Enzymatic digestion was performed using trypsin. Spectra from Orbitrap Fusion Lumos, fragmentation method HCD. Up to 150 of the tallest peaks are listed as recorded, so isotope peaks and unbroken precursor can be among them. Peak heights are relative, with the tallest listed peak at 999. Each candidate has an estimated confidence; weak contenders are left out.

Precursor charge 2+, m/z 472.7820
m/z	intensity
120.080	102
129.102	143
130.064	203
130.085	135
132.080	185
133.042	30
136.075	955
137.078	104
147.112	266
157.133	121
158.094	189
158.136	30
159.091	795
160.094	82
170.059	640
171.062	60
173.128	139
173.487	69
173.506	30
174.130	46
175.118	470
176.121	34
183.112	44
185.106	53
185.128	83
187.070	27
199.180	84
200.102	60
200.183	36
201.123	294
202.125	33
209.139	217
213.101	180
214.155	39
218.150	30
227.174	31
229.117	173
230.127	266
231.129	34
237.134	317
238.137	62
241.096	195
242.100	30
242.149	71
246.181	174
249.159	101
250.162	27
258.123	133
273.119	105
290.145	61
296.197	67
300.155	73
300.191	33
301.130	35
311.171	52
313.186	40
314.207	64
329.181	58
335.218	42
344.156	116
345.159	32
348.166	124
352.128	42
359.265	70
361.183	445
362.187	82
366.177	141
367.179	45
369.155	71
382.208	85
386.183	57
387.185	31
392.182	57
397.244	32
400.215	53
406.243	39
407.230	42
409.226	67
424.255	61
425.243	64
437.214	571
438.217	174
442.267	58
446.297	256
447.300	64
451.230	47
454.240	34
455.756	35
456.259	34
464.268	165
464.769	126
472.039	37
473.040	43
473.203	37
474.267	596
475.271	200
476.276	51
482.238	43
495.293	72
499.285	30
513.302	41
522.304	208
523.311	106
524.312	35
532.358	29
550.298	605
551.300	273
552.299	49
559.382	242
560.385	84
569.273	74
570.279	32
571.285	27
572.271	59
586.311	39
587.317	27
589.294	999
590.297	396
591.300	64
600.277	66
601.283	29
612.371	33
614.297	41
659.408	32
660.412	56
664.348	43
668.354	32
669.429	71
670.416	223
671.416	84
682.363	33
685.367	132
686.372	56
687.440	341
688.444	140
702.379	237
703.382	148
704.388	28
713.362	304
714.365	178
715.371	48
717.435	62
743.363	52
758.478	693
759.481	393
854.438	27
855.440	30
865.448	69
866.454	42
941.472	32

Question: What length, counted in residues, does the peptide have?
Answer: A total of 8 residues.

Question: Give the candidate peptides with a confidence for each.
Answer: WAQISLVK, almost certain

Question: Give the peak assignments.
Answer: 129.102 [y1-H2O] | 130.085 [y1-NH3] | 147.112 [y1] | 159.091 [W immonium] | 160.094 [W immonium M+1] | 230.127 [a2] | 231.129 [a2 M+1] | 246.181 [y2] | 258.123 [b2] | 296.197 [internal-ISL-H2O] | 300.191 [internal-SLV] | 311.171 [internal-QIS-H2O] | 313.186 [internal-AQI] | 314.207 [internal-ISL] | 329.181 [internal-QIS] | 335.218 [y6-H2O++] | 359.265 [y3] | 369.155 [b3-NH3] | 386.183 [b3] | 387.185 [b3 M+1] | 442.267 [internal-QISL] | 446.297 [y4] | 447.300 [y4 M+1] | 464.268 [precursor-NH3++] | 464.769 [precursor-NH3++ M+1] | 482.238 [b4-NH3] | 559.382 [y5] | 560.385 [y5 M+1] | 569.273 [b5-NH3] | 570.279 [b5-NH3 M+1] | 669.429 [y6-H2O] | 670.416 [y6-NH3] | 671.416 [y6-NH3 M+1] | 687.440 [y6] | 688.444 [y6 M+1] | 758.478 [y7] | 759.481 [y7 M+1]
Likely also present: HVEAIYIDIADR/3 at m/z 472.25, with 175.118 [y1] | 237.134 [b2] | 290.145 [y2] | 361.183 [y3] | 366.177 [b3] | 437.214 [b4] | 474.267 [y4] | 550.298 [b5] | 589.294 [y5] | 702.379 [y6] | 713.362 [b6] | 941.472 [b8]